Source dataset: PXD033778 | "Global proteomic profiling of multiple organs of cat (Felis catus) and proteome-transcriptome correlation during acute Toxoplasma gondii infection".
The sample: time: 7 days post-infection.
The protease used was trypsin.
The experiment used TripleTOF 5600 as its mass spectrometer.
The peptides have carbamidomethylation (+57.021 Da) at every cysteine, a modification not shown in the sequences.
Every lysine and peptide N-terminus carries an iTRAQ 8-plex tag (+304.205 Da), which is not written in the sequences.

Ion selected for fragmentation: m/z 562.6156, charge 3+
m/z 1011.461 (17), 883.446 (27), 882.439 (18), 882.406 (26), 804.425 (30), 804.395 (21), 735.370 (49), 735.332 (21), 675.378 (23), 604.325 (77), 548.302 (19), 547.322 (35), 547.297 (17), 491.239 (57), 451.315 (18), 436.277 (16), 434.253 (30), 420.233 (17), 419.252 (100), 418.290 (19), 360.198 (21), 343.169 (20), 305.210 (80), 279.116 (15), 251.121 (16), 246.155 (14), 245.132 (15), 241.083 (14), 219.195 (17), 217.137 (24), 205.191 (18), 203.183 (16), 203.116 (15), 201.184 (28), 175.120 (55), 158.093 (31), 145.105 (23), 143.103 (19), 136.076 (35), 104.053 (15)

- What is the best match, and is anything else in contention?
  NQQEFMLMNAR - 99%

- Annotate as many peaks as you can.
  104.053 is M immonium, 158.093 is y1-NH3, 175.120 is y1, 217.137 is internal ML-CO, 245.132 is internal ML, 246.155 is y2, 251.121 is internal FM-CO, 279.116 is internal FM, 343.169 is y3-NH3, 360.198 is y3, 419.252 is b1, 491.239 is y4, 547.322 is b2, 604.325 is y5, 675.378 is b3, 735.370 is y6, 804.425 is b4, 882.439 is y7, 1011.461 is y8